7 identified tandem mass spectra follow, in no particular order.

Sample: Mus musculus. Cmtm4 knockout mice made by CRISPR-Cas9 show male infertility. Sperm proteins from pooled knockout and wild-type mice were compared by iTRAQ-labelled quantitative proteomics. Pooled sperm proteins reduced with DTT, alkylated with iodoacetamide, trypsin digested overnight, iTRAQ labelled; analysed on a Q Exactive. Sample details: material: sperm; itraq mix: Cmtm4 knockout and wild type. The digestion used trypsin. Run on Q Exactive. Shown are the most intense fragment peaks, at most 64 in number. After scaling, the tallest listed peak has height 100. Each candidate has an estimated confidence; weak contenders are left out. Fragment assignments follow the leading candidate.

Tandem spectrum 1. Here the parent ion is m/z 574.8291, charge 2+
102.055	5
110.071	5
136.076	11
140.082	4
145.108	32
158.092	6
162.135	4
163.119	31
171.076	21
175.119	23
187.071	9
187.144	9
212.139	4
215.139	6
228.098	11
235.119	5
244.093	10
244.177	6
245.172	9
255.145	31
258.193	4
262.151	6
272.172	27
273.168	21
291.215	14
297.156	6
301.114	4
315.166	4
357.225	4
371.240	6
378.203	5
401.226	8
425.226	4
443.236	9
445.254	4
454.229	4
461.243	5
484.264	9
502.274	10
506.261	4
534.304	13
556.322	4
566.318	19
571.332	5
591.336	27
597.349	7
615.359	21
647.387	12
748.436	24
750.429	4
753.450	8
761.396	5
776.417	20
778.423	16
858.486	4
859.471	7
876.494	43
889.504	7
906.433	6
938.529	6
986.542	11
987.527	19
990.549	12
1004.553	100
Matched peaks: 175.119 [y1], 272.172 [y2], 371.240 [y3], 534.304 [y4], 647.387 [y5], 748.436 [y6], 876.494 [y7], 273.168 [b1], 401.226 [b2], 502.274 [b3], 615.359 [b4], 778.423 [b5], 158.092 [y1-NH3], 255.145 [y2-NH3], 858.486 [y7-H2O], 484.264 [b3-H2O], 597.349 [b4-H2O], 761.396 [b5-NH3], 245.172 [a1], 750.429 [a5], 566.318 [parent-NH3^2], 187.144 [TL-CO internal], 215.139 [TL internal], 378.203 [TLY internal], 506.261 [QTLY internal], 136.076 [immonium Y], 145.108 [intact tag]
Match: [+144.1021]-QQTLYVPR, very high
Molecular formula: C49[13C]3H85N14[15N]O14
Monoisotopic mass: 1147.6471 Da
Cleavages seen: 7 of 7
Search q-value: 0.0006
Residues whose order the peaks leave open: none

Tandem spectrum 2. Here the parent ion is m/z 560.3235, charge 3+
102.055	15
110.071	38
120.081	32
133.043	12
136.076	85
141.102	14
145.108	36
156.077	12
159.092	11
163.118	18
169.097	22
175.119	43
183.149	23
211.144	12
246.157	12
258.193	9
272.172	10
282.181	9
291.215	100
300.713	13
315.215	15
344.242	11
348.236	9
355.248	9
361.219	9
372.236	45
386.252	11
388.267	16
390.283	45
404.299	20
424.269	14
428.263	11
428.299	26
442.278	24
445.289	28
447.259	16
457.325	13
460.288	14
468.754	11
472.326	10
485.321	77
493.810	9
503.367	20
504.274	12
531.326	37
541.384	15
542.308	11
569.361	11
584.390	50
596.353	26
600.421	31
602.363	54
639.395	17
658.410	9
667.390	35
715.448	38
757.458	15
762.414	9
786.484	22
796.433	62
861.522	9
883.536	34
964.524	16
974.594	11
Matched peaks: 291.215 [y1], 390.283 [y2], 503.367 [y3], 600.421 [y4], 300.713 [y4^2], 372.236 [b3], 485.321 [b4], 584.390 [b5], 344.242 [a3], 457.325 [a4], 102.055 [immonium E], 136.076 [immonium Y], 145.108 [intact tag]
Match: [+144.1021]-GGLIVYEDSPLVK[+144.1021] at M+1, high
Molecular formula: C72[13C]6H128N16[15N]2O22
Monoisotopic mass: 1676.9593 Da
Cleavages seen: 7 of 12
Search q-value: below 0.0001
Residues whose order the peaks leave open: G1-L3, Y6-S9

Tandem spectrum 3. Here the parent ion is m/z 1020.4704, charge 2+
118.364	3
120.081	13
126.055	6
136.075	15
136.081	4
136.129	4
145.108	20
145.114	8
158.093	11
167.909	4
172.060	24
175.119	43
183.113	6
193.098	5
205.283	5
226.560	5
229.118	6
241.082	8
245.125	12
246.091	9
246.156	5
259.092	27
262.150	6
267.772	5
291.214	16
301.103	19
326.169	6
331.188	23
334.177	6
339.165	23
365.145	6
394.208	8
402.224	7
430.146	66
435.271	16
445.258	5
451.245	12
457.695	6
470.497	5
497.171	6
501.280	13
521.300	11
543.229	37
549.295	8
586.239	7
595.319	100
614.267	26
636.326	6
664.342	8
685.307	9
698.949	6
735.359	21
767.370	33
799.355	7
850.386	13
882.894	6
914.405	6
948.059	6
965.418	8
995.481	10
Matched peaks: 175.119 [y1], 262.150 [y2], 595.319 [y5], 995.481 [y9], 331.188 [b1], 402.224 [b2], 549.295 [b3], 636.326 [b4], 767.370 [b5], 158.093 [y1-NH3], 245.125 [y2-NH3], 521.300 [a3], 334.177 [GYI internal], 497.171 [SMYD internal], 120.081 [immonium F], 136.075 [immonium Y], 145.108 [intact tag]
Match: [+144.1021]-WAFSMYDLDGN[+0.9840]GYISR, high
Molecular formula: C90[13C]3H130N21[15N]O28S
Monoisotopic mass: 2038.9217 Da
Cleavages seen: 9 of 15
Residues whose order the peaks leave open: Y6-D7, L8-N11, G12-I14

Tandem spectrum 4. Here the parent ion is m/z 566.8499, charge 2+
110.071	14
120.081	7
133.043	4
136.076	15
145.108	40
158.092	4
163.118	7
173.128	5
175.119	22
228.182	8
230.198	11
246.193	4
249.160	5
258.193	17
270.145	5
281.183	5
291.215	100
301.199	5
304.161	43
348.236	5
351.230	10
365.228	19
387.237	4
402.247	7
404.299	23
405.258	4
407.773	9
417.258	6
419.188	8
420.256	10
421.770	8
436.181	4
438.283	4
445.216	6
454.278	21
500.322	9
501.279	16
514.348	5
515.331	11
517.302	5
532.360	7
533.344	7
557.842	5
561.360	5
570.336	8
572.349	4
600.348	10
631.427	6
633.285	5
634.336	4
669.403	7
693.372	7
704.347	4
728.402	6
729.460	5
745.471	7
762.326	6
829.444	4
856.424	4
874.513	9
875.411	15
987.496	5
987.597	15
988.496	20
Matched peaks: 291.215 [y1], 404.299 [y2], 532.360 [y3], 631.427 [y4], 745.471 [y5], 874.513 [y6], 258.193 [b1], 387.237 [b2], 501.279 [b3], 600.348 [b4], 728.402 [b5], 514.348 [y3-H2O], 515.331 [y3-NH3], 230.198 [a1], 572.349 [a4], 557.842 [parent-NH3^2], 145.108 [intact tag]
Match: [+144.1021]-LENVQLK[+144.1021] at M+1, high
Molecular formula: C45[13C]6H90N12[15N]2O14
Monoisotopic mass: 1130.6903 Da
Cleavages seen: 6 of 6
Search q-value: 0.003
Residues whose order the peaks leave open: none

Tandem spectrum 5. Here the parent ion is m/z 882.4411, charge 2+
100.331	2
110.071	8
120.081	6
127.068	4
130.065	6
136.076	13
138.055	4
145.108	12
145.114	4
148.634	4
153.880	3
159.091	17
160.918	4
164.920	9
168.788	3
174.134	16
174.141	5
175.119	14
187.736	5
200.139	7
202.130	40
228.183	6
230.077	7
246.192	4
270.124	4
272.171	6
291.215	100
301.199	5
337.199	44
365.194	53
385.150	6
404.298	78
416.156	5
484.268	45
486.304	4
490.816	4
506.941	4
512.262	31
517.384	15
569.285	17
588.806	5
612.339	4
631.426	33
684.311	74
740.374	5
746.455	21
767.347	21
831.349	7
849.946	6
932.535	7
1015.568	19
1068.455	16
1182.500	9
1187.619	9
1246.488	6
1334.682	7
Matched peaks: 291.215 [y1], 404.298 [y2], 517.384 [y3], 631.426 [y4], 746.455 [y5], 932.535 [y6], 202.130 [b1], 365.194 [b2], 512.262 [b3], 569.285 [b4], 684.311 [b5], 831.349 [b6], 1246.488 [b9], 1015.568 [y7-CH4SO], 1187.619 [y9-CH4SO], 1334.682 [y10-CH4SO], 767.347 [b6-CH4SO], 1068.455 [b8-CH4SO], 1182.500 [b9-CH4SO], 174.134 [a1], 337.199 [a2], 484.268 [a3], 849.946 [parent-CH4SO^2], 230.077 [DN internal], 416.156 [WDN internal], 120.081 [immonium F], 136.076 [immonium Y], 159.091 [immonium W], 145.108 [intact tag]
Match: [+144.1021]-GYFGDM[+15.9949]WDNILK[+144.1021] at M+1, very high
Molecular formula: C76[13C]6H119N17[15N]2O22S
Monoisotopic mass: 1761.8640 Da
Cleavages seen: 11 of 11
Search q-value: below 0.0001
Residues whose order the peaks leave open: none

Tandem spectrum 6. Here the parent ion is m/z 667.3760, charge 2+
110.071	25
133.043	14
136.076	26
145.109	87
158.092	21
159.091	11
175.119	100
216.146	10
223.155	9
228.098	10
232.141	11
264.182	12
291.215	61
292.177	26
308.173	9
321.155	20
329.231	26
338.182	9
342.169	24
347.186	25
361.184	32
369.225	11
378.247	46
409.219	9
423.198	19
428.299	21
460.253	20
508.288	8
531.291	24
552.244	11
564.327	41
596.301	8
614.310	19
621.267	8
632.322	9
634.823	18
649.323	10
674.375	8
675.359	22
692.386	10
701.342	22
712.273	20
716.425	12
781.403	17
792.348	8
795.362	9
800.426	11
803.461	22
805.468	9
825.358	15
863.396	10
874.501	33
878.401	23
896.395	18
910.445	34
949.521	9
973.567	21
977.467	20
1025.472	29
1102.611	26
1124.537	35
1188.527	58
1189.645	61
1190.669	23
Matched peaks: 175.119 [y1], 716.425 [y6], 803.461 [y7], 874.501 [y8], 973.567 [y9], 1102.611 [y10], 232.141 [b1], 361.184 [b2], 460.253 [b3], 531.291 [b4], 158.092 [y1-NH3], 800.426 [b7-H2O], 145.109 [intact tag]
Match: [+144.1021]-SEVASSLVLER, very high
Molecular formula: C54[13C]3H100N15[15N]O20
Monoisotopic mass: 1332.7371 Da
Cleavages seen: 6 of 10
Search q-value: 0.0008
Residues whose order the peaks leave open: S6-E10

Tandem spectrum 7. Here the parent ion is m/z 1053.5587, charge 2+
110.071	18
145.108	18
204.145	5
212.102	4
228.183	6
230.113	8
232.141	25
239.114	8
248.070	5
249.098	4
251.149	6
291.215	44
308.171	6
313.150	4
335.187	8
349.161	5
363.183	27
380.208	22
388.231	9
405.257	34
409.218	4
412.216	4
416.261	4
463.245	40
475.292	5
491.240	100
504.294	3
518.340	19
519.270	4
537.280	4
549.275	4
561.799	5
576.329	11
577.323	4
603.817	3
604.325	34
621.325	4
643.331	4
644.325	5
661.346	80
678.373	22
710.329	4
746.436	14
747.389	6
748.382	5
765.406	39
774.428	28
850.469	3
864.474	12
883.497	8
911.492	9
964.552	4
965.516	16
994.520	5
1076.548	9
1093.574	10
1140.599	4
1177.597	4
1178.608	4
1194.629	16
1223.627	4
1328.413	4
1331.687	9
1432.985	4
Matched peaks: 291.215 [y1], 405.257 [y2], 518.340 [y3], 678.373 [y4], 765.406 [y5], 864.474 [y6], 965.516 [y7], 1093.574 [y8], 1194.629 [y9], 1331.687 [y10], 232.141 [b1], 363.183 [b2], 491.240 [b3], 604.325 [b4], 661.346 [b5], 774.428 [b6], 911.492 [b7], 1140.599 [b9], 621.325 [b10^2], 388.231 [y2-NH3], 747.389 [y5-H2O], 748.382 [y5-NH3], 1076.548 [y8-NH3], 1177.597 [y9-NH3], 643.331 [b5-H2O], 644.325 [b5-NH3], 994.520 [b8-H2O], 561.799 [b9-H2O^2], 1223.627 [b10-H2O], 204.145 [a1], 335.187 [a2], 463.245 [a3], 576.329 [a4], 746.436 [a6], 883.497 [a7], 212.102 [TQ-H2O internal], 230.113 [TQ internal], 239.114 [HT internal], 248.070 [SC[+57.0215] internal], 251.149 [LH internal], 308.171 [GLH internal], 409.218 [GLHT internal], 110.071 [immonium H], 145.108 [intact tag], 1178.608 [y9-NH3 13C]
Match: [+144.1021]-SMQLGLHTQTVSC[+57.0215]LNK[+144.1021] at M+1, very high
Molecular formula: C83[13C]6H153N25[15N]2O27S2
Monoisotopic mass: 2104.1013 Da
Cleavages seen: 15 of 15
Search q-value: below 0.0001
Residues whose order the peaks leave open: none